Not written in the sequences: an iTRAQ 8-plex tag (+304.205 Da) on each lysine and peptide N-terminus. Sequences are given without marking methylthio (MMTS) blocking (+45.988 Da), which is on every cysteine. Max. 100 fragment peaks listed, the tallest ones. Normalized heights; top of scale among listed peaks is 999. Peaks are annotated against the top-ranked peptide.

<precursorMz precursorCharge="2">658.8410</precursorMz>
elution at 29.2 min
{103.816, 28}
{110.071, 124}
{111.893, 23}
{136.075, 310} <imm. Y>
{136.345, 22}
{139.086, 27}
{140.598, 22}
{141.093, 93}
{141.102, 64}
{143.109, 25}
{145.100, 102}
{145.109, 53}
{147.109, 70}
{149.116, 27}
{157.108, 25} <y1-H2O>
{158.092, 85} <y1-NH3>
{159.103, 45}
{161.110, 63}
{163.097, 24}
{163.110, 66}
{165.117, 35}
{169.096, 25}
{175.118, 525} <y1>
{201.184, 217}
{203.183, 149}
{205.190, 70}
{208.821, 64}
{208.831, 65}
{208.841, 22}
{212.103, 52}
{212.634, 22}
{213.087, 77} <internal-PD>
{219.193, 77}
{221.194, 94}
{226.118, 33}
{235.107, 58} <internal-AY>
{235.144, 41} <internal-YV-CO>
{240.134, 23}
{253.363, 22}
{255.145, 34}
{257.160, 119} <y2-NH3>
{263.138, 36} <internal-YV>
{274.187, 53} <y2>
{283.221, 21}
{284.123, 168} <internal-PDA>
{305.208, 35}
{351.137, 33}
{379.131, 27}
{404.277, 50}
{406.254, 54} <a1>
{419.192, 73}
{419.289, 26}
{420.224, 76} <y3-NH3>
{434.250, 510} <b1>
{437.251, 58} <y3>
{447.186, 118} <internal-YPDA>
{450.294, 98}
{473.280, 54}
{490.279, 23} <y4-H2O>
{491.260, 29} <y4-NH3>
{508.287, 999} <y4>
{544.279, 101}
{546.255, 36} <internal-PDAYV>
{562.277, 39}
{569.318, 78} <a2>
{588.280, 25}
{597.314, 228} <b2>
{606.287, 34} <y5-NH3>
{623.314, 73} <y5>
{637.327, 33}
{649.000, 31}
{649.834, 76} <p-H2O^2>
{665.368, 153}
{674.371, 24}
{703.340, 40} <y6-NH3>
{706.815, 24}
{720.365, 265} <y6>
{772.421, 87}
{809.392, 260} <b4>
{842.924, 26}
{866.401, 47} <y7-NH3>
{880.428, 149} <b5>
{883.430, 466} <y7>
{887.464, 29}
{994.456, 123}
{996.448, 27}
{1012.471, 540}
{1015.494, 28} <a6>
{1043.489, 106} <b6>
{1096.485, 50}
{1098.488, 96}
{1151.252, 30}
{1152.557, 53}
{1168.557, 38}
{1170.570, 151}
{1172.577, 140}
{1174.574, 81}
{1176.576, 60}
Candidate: EYPDAYVR - confident
Theoretical neutral mass: 1315.6715 Da | Precursor mass error: -3.1 ppm | Intensity explained: 55% | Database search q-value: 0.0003 | Order taken from the database: none

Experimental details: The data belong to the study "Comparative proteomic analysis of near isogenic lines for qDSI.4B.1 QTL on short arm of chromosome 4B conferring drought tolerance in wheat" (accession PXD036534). This sample is of Triticum aestivum origin. Experimental condition: strain: near-isogenic line pair qDSI.4B.1-8; material: flag leaf; time: 7 days after anthesis; fraction: 8. Enzyme used for proteolysis: trypsin. Source instrument: Q Exactive HF.